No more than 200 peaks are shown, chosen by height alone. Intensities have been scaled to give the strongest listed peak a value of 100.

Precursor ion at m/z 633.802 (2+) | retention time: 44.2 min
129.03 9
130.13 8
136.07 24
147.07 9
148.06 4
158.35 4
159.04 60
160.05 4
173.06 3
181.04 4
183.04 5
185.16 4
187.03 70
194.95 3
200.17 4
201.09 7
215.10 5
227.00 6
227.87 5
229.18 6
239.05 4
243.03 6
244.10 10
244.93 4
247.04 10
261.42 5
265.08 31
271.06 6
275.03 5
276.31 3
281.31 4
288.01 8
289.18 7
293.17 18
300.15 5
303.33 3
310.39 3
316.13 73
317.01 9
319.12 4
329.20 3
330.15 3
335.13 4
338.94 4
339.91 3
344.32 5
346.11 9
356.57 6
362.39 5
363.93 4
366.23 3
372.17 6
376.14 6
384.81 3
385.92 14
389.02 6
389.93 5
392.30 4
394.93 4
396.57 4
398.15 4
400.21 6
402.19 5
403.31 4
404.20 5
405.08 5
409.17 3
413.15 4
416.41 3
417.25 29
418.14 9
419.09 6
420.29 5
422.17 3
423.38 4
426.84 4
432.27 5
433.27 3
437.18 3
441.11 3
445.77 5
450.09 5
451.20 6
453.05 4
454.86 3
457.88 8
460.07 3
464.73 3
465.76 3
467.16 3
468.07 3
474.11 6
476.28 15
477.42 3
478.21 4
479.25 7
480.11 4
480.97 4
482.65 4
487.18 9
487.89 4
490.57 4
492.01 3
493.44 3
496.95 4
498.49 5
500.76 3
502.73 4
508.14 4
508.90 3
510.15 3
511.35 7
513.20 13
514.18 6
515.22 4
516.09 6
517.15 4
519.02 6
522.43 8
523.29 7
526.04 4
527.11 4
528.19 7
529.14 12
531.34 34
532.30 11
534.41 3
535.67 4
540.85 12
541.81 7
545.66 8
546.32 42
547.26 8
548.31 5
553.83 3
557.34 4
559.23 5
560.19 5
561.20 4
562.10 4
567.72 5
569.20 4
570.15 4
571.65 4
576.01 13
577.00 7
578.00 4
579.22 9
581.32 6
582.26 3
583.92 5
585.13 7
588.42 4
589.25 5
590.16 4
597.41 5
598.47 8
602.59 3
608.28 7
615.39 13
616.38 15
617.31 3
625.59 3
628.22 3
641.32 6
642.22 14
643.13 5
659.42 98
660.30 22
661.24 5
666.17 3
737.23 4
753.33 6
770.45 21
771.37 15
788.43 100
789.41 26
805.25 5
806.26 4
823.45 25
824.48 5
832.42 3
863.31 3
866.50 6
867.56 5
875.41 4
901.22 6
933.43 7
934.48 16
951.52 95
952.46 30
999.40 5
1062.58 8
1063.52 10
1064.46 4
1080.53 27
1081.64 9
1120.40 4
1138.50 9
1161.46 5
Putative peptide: DAEYELENRK (very strong)
Intensity explained: 47%; Bond coverage: 7 of 9; Neutral mass: 1265.589 Da; Stretches of unproven order: D1-A2, N8-R9
Ions assigned:
ion	m/z
y1 +K	147.07
y3 +NR	417.25
y4 +E	546.32
y5 +L	659.42
y6 +E	788.43
y7 +Y	951.52
y7++	476.28
y8 +E	1080.53
y8++	540.85
b2 +DA	187.03
b3 +E	316.13
b4 +Y	479.25
b5 +E	608.28
y1-H2O	129.03
y6-H2O	770.45
y6-H2O++	385.92
y7-NH3	934.48
y8-NH3	1063.52
a2	159.04
a3	288.01
a4	451.20
imm(Y)	136.07
y3 isotope	418.14
y4 isotope	547.26
y5 isotope	660.30
y6 isotope	789.41
y7 isotope	952.46
y8-NH3 isotope	1064.46
y8 isotope	1081.64

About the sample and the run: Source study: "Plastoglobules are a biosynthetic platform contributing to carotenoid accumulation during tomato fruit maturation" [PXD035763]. The material is from Solanum lycopersicum. Plastoglobules isolated by sucrose gradient flotation, acetone precipitated, miST digestion with LysC/trypsin, SCX cleanup, nanoLC-MS/MS on Orbitrap Exploris 480. The sample: strain: Micro-Tom; material: fruit plastoglobules. Digested with trypsin. Instrument = Orbitrap Exploris 480. Fragment masses are of low resolution, good to about 0.5 m/z.